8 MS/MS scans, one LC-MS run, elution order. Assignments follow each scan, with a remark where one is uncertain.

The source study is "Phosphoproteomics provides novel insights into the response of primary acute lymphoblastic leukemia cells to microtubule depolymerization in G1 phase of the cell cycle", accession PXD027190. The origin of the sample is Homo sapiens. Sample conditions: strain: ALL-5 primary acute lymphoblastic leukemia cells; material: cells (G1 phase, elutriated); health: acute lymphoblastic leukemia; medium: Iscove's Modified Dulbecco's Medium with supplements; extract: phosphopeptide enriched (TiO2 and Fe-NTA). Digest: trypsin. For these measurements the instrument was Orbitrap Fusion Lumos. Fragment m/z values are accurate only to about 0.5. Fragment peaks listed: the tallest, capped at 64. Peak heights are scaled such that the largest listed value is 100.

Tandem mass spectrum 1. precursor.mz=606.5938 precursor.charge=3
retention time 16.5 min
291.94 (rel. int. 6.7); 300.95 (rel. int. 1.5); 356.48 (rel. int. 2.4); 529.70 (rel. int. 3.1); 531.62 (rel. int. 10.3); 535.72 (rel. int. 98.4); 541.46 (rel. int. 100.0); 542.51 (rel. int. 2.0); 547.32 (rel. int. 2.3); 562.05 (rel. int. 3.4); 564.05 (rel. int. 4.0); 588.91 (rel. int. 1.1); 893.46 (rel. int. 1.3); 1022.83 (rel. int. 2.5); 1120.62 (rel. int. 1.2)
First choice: (+229.16)-TES(+79.97)GYGSES(+79.97)SLRR
How sure: 0.30
Alternative assignments: (+229.16)-TES(+79.97)GYGSESS(+79.97)LRR - 0.15; (+229.16)-TESGYGS(+79.97)ES(+79.97)SLRR - 0.10; (+229.16)-T(+79.97)ESGYGSES(+79.97)SLRR - 0.10
Labelled peaks under the best match:
531.62: y4
291.94: y8-H3PO4(3+)
547.32: y10-H3PO4(2+)
893.46: b7-H3PO4
1120.62: b8

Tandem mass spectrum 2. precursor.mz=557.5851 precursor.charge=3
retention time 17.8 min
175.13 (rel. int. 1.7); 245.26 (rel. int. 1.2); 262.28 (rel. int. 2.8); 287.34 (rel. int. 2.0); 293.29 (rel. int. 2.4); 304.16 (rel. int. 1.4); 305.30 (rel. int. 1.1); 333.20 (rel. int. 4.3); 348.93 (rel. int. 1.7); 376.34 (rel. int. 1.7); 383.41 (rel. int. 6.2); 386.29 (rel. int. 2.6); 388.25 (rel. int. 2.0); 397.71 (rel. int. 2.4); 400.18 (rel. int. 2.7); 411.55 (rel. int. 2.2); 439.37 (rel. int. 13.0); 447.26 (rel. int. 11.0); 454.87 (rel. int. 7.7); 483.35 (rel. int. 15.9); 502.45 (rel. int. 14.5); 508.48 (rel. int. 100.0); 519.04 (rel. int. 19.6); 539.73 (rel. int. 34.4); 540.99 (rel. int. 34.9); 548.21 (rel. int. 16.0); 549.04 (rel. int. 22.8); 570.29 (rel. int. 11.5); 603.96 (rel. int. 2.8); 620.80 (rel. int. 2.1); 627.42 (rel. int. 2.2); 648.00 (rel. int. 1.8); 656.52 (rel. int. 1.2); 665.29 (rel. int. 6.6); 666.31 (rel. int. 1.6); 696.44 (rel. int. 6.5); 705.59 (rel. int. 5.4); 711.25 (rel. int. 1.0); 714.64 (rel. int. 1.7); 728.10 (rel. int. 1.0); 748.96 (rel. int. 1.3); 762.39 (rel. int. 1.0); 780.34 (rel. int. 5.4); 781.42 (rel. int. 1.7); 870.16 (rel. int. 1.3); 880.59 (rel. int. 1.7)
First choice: (+229.16)-GPVSGS(+79.97)PDSMNASR
How sure: 0.98
Alternative assignments: none
Labelled peaks:
483.35: b3
502.45: y10-H3PO4(2+)
439.37: y8(2+)
570.29: b4
447.26: y4
454.87: b8-H3PO4(2+)
665.29: y6
696.44: b6-H3PO4
705.59: b12(2+)
780.34: y7
333.20: y3
262.28: y2
603.96: b10-H2O(2+)
627.42: b5
620.80: b11-H3PO4(2+)
781.42: y7 iso1
666.31: y6 iso1

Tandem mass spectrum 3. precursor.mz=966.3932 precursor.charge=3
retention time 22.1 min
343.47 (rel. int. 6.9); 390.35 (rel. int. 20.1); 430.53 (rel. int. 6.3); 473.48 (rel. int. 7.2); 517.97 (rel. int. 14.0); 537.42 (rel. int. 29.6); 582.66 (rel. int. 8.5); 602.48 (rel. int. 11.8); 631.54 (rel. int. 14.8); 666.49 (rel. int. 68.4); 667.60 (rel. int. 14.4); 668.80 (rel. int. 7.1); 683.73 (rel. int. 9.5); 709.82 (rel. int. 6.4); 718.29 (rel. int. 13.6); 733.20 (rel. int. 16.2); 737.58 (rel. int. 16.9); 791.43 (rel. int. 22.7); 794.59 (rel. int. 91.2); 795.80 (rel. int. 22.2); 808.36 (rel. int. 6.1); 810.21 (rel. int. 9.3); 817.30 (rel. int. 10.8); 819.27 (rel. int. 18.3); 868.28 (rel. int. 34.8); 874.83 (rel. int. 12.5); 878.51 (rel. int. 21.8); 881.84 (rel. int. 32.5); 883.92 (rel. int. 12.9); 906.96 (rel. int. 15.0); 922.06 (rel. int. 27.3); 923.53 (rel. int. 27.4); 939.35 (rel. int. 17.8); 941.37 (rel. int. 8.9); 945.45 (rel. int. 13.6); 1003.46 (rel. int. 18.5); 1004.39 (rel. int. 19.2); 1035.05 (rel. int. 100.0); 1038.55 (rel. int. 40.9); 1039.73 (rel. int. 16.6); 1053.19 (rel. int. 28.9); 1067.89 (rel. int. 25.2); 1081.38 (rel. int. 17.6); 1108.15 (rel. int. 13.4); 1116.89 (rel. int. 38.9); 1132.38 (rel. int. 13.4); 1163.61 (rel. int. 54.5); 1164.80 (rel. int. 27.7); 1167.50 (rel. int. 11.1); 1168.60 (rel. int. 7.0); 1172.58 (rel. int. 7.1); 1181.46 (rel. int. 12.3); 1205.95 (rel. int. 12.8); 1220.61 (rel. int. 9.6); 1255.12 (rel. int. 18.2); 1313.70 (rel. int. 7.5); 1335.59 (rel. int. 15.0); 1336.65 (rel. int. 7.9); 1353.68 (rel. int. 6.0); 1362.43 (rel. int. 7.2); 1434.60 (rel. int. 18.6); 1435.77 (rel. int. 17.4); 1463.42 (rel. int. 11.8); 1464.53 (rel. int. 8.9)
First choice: (+229.16)-LSSNC(+57.02)SGVEGDVT(+79.97)DEDEGAEM(+15.99)SQR
How sure: 0.99
Alternative assignments: none
Labelled peaks:
794.59: y7
666.49: y5
1163.61: b9
1038.55: y9
1116.89: b19(2+)
868.28: y15(2+)
881.84: b15-H3PO4(2+)
537.42: y4
1164.80: b9 iso1
923.53: y8
1067.89: b19-H3PO4(2+)
791.43: b5
878.51: b6
390.35: y3
1434.60: b12
1003.46: b17-H3PO4(2+)
939.35: b16-H3PO4(2+)
1081.38: b18(2+)
1435.77: b12 iso1
737.58: y6
1039.73: y9 iso1
733.20: y13-H3PO4(2+)
1335.59: b11
631.54: b4
667.60: y5 iso1
718.29: b12(2+)
1132.38: b20-H3PO4(2+)
1205.95: b21-H3PO4(2+)
1181.46: b20(2+)
1167.50: y10
817.30: b14-H3PO4(2+)
1220.61: b10
1336.65: b11 iso1
1362.43: b23(2+)
1168.60: y10 iso1
343.47: b1
430.53: b2
808.36: b13(2+)

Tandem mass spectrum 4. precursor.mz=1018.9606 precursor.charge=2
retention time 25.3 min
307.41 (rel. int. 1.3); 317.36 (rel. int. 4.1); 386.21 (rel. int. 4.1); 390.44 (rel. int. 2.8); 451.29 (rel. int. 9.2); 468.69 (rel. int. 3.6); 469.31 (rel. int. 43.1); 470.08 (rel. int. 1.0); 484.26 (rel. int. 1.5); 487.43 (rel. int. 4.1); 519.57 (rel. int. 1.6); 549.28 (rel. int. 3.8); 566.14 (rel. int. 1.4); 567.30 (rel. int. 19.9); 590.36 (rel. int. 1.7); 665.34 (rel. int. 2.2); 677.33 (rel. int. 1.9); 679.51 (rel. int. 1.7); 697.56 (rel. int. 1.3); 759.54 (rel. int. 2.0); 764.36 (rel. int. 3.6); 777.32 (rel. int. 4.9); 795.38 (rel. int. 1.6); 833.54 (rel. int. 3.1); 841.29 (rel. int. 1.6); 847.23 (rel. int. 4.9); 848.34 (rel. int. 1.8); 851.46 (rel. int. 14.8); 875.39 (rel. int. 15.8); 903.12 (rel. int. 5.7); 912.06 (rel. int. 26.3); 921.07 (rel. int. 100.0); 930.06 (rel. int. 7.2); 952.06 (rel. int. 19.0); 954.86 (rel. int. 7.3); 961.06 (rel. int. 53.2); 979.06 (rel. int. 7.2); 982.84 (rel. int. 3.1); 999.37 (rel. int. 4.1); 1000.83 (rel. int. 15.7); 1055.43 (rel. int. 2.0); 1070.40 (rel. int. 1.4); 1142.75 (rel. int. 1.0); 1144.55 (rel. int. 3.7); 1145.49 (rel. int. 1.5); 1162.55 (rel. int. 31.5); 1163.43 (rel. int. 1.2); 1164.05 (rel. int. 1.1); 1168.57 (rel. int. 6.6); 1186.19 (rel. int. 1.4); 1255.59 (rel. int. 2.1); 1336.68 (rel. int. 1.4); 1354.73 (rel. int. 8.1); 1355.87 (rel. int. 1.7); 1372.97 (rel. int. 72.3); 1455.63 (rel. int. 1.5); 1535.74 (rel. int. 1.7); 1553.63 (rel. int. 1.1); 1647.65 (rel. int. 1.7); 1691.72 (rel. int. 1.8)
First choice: (+229.16)-SS(+79.97)T(+79.97)PLPTISSSAENTR
How sure: 0.85
Alternative assignments: (+229.16)-S(+79.97)ST(+79.97)PLPTISSSAENTR - 0.10
Labelled peaks under the best match:
1372.97: y13
1162.55: y11
567.30: b3-H3PO4
875.39: b5
851.46: y8
1354.73: y13-H2O
1168.57: b8-H2O
777.32: b5-H3PO4
847.23: a5
317.36: b1
386.21: b2-H3PO4
1144.55: y11-H2O
764.36: y7
833.54: y8-H2O
390.44: y3
665.34: b3
1255.59: b9-H2O
590.36: y5
1145.49: y11-H2O iso1
1163.43: y11 iso1

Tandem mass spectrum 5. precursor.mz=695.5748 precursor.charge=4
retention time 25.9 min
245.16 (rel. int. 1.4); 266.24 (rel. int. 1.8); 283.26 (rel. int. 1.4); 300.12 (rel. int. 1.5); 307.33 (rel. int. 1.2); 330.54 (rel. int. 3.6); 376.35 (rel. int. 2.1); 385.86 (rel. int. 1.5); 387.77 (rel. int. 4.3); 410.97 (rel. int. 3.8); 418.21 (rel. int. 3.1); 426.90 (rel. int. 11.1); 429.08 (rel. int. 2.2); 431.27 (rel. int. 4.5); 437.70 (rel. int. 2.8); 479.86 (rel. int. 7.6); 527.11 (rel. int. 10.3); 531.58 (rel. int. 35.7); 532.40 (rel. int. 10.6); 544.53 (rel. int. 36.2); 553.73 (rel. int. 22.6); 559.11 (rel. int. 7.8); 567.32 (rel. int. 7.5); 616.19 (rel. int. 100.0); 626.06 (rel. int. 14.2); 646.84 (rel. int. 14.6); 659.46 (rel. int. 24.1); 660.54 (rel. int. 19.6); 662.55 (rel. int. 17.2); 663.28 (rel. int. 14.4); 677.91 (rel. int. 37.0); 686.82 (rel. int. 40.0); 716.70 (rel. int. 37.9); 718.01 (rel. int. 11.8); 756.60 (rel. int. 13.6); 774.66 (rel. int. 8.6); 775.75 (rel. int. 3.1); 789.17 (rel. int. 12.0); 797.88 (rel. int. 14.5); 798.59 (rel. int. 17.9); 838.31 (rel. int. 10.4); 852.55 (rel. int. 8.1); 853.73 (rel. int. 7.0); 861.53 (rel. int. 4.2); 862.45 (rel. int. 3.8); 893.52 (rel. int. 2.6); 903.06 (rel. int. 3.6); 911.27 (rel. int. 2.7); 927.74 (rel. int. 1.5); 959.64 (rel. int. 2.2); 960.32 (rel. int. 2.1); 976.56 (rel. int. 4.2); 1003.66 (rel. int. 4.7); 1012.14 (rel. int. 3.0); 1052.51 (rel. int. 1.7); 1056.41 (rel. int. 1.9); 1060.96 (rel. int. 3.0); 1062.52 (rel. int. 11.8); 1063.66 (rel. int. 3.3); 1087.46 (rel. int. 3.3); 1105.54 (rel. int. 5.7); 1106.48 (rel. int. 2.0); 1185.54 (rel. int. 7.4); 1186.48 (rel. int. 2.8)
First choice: (+229.16)-STLQDSDEYS(+79.97)NPAPLPLDQHSR
How sure: 0.50
Alternative assignments: (+229.16)-STLQDS(+79.97)DEYSNPAPLPLDQHSR - 0.30; (+229.16)-STLQDSDEY(+79.97)SNPAPLPLDQHSR - 0.15
Labelled peaks under the best match:
616.19: y11(2+)
531.58: b3
659.46: b4
756.60: y13(2+)
1062.52: y9
426.90: y7(2+)
532.40: b3 iso1
838.31: y14(2+)
527.11: y4
852.55: y7
1105.54: b8
1003.66: y17(2+)
976.56: b7
861.53: b6
1063.66: y9 iso1
418.21: b2
1012.14: y18-H3PO4(2+)
911.27: y16-H3PO4(2+)
893.52: y15-H2O(2+)
960.32: y16(2+)
1106.48: b8 iso1

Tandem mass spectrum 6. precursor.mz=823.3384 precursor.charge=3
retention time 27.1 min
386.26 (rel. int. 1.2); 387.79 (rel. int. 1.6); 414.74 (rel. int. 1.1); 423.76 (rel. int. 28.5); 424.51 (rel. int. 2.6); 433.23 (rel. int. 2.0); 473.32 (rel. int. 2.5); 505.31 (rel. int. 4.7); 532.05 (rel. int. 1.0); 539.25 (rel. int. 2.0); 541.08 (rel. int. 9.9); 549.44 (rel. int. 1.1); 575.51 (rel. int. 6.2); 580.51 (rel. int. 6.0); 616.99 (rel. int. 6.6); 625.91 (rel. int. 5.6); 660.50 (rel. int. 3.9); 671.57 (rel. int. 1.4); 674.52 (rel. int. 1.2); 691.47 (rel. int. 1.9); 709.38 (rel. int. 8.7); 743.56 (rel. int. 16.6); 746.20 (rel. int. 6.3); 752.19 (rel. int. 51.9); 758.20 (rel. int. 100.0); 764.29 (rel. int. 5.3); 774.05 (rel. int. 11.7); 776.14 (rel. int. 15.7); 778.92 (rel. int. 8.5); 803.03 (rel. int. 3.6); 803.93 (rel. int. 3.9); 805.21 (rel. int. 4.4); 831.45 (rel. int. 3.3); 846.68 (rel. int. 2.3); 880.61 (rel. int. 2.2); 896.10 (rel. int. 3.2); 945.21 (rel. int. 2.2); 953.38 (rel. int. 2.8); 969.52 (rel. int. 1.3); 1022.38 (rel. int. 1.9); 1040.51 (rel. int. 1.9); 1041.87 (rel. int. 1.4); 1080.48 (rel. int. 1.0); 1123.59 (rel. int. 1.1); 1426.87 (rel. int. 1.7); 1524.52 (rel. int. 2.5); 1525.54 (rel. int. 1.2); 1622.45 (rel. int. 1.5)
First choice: (+229.16)-RFPTDYAS(+79.97)TS(+79.97)EDEFGSNR
How sure: 0.85
Alternative assignments: (+229.16)-RFPTDYAS(+79.97)T(+79.97)SEDEFGSNR - 0.10
Labelled peaks under the best match:
758.20: b10(2+)
423.76: b5(2+)
774.05: b11-H3PO4(2+)
541.08: b7(2+)
709.38: y6
575.51: b8-H3PO4(2+)
580.51: y5
625.91: b9-H3PO4(2+)
803.03: y13-H2O(2+)
831.45: b12-H3PO4(2+)
896.10: b13-H3PO4(2+)
953.38: y8
1524.52: y13-H3PO4
846.68: b5
945.21: b13(2+)
880.61: b12(2+)
433.23: y4
1022.38: y9-H3PO4
1525.54: y13-H3PO4 iso1
1123.59: y10-H3PO4

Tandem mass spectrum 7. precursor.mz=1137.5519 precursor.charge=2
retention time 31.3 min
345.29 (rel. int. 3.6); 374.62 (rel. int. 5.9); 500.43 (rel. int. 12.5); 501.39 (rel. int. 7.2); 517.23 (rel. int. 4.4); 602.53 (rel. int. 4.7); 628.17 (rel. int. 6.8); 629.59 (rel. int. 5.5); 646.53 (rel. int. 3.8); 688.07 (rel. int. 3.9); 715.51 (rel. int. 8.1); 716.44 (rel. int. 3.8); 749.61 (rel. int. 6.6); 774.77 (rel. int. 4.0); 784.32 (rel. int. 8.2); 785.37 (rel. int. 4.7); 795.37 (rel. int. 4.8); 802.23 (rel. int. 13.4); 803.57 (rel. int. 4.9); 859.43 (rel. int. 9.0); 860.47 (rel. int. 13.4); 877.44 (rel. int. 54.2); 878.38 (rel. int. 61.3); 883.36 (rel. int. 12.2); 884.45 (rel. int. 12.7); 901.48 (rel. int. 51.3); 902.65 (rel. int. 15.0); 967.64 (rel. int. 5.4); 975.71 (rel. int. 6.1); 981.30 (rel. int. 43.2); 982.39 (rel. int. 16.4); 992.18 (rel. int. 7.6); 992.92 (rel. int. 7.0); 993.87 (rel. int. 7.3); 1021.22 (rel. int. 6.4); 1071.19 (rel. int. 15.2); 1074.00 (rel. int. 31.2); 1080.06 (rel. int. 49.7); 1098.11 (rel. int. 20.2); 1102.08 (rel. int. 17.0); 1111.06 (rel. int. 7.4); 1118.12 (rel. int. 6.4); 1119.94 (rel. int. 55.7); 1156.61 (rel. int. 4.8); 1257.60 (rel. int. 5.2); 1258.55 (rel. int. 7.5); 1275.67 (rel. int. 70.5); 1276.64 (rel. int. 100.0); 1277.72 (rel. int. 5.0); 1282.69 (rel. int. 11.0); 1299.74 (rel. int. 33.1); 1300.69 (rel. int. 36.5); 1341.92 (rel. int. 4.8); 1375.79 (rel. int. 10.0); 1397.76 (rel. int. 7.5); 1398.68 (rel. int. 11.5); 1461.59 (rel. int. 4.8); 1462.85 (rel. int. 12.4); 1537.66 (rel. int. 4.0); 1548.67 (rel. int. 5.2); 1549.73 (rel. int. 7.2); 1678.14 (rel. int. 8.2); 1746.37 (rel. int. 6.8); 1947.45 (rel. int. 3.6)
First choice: (+229.16)-GSGS(+79.97)QSSVPSVDQFTGVGIR
How sure: 0.45
Alternative assignments: (+229.16)-GS(+79.97)GSQSSVPSVDQFTGVGIR - 0.25; (+229.16)-GSGSQS(+79.97)SVPSVDQFTGVGIR - 0.25
Labelled peaks under the best match:
1275.67: y12
877.44: y8
901.48: b8-H3PO4
981.30: b8-H2O
1299.74: b12-H3PO4
902.65: b8-H3PO4 iso1
860.47: y8-NH3
802.23: b7-H3PO4
500.43: b4-H3PO4
883.36: b7-NH3
1282.69: b11
859.43: y8-H2O
715.51: b6-H3PO4
1397.76: b12
1258.55: y12-NH3
628.17: b5-H3PO4
749.61: y7
1548.67: y15
1257.60: y12-H2O
795.37: b6-H2O
1461.59: y14
602.53: y6
688.07: y13(2+)
716.44: b6-H3PO4 iso1
345.29: y3

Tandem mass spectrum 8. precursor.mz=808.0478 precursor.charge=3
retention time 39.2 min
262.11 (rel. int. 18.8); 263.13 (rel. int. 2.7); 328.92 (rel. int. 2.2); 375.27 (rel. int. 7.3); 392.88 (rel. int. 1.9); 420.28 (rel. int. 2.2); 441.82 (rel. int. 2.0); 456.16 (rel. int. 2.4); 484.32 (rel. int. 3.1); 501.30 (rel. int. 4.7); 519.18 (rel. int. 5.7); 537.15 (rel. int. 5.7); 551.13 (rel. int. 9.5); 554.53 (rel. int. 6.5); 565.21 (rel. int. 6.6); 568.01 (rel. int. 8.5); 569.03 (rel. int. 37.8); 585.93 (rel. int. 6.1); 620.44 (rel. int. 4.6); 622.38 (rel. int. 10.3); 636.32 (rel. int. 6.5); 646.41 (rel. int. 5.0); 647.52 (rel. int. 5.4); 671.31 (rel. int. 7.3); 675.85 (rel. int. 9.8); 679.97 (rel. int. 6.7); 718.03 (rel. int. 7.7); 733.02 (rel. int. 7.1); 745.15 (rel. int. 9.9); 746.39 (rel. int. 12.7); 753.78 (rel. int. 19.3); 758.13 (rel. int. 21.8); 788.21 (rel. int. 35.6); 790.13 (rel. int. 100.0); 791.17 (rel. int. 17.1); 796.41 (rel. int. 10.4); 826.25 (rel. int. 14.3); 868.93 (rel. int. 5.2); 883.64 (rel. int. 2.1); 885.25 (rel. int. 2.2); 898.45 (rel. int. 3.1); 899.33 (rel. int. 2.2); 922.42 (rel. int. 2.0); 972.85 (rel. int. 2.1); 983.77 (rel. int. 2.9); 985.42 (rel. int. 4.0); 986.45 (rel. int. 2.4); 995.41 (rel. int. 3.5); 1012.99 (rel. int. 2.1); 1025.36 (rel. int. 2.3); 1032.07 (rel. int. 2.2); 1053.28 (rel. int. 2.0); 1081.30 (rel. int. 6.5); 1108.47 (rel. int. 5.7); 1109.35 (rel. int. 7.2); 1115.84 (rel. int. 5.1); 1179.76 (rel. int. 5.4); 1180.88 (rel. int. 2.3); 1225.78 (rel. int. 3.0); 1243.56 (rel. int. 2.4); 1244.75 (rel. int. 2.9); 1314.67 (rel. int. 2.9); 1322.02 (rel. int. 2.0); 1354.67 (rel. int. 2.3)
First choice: (+229.16)-S(+79.97)GSIVELIAGGGSSC(+57.02)S(+79.97)PVLSR
How sure: 0.50
Alternative assignments: (+229.16)-SGS(+79.97)IVELIAGGGSSC(+57.02)S(+79.97)PVLSR - 0.45
Labelled peaks under the best match:
262.11: y2
622.38: y12(2+)
675.85: b12(2+)
375.27: y3
565.21: y10(2+)
636.32: b4-H2O
1108.47: b8
1179.76: b9
647.52: b11(2+)
985.42: y8
995.41: b7
898.45: y7
1314.67: y13
986.45: y8 iso1
1243.56: y12
1180.88: b9 iso1
1032.07: b19-H3PO4(2+)
899.33: y7 iso1